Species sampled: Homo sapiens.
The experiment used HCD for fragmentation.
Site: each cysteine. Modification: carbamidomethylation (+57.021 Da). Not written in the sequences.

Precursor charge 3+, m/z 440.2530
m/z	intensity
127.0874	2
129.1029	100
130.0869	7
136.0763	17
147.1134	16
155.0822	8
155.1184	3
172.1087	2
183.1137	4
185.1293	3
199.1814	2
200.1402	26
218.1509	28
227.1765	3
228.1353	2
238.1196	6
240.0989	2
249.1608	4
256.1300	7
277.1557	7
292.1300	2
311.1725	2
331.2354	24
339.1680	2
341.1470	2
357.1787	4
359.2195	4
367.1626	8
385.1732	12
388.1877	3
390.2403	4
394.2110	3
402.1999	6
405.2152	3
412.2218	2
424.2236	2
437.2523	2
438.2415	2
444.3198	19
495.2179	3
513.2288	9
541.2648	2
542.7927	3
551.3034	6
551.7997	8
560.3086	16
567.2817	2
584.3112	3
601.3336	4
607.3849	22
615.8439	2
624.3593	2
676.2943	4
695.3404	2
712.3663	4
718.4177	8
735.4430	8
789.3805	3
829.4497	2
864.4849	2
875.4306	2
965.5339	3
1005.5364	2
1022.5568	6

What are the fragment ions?
y1 +K = 147.1134; y2 +A = 218.1509; y3 +L = 331.2354; y4 +L = 444.3198; y5 +Y = 607.3849; y6 +Q = 735.4430; y7 +E = 864.4849; y8 +T = 965.5339; y9 +G = 1022.5568; y10 2+ +P = 560.3086; y11 2+ +K = 624.3593; b2 +AK = 200.1402; b5 2+ +PGT = 228.1353; b6 +E = 584.3112; b7 +Q = 712.3663; b8 +Y = 875.4306; b10 2+ +LL = 551.3034; y1-H2O = 129.1029; y1-NH3 = 130.0869; y6-NH3 = 718.4177; y9-NH3 = 1005.5364; y10-NH3 2+ = 551.7997; y11-NH3 2+ = 615.8439; b2-NH3 = 183.1137; b5-H2O = 437.2523; b5-NH3 = 438.2415; b6-NH3 = 567.2817; b7-NH3 = 695.3404; b10-NH3 2+ = 542.7927; PG-CO internal = 127.0874; PG internal = 155.0822; LA internal = 185.1293; LL-CO internal = 199.1814; LL internal = 227.1765; PGT-H2O internal = 238.1196; YL-CO internal = 249.1608; PGT internal = 256.1300; YL internal = 277.1557; QY internal = 292.1300; PGTE internal = 385.1732; YLL internal = 390.2403; QYL internal = 405.2152; PGTEQ internal = 513.2288; PGTEQY internal = 676.2943; imm. Y = 136.0763

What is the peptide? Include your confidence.
AKPGTEQYLLAK, probability 99%

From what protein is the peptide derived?
Sorting nexin-9 (SNX9, Q9Y5X1), residues 212 to 223.

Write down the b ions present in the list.
b2, b5, b6, b7, b8 and b10.

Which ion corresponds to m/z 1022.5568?
The annotation at m/z 1022.5568 is y9, which stands for the last 9 residues (GTEQYLLAK), charge 1+.